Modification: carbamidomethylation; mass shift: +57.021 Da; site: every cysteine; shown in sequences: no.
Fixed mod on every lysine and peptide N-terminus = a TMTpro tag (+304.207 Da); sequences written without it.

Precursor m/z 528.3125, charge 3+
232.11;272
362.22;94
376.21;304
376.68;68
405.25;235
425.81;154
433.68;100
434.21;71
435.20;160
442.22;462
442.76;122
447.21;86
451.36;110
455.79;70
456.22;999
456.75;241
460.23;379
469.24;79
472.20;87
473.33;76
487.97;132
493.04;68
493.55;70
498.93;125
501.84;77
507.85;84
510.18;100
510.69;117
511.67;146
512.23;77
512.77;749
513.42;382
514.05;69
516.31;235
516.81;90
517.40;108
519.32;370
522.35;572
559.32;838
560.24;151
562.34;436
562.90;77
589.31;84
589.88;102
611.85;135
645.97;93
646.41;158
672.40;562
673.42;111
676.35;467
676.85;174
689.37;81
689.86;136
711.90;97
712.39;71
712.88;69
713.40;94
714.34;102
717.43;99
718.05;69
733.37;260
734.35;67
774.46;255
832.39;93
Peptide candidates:
  LTPTGHLVVEGR, probability 0.99
Formula: C64[13C]7H120N18[15N]2O20
Calculated monoisotopic mass: 1581.9163 Da
Matched intensity: 54%
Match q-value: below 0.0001
Species: Streptomyces formicae
Neutral mass: 1581.916 Da
What each peak is:
y2	232.11
y7++	405.25
y8++	433.68
b6-H2O++	447.21
b6++	456.22
y4	460.23
b7++	512.77
b2	519.32
precursor-H2O+++	522.35
y5	559.32
y5 isotope	560.24
b8++	562.34
b9++	611.85
y6	672.40
y6 isotope	673.42
b10++	676.35
b4	717.43
b5	774.46

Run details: Sample from Streptomyces formicae. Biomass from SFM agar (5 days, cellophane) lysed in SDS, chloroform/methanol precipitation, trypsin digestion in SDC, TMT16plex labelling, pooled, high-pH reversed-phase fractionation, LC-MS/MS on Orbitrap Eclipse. Experimental condition: material: whole-cell biomass; medium: SFM agar; time: 5 days growth. Protease: trypsin. The instrument was Orbitrap Eclipse, and the fragmentation method was CID. Fragment m/z values are accurate only to about 0.5.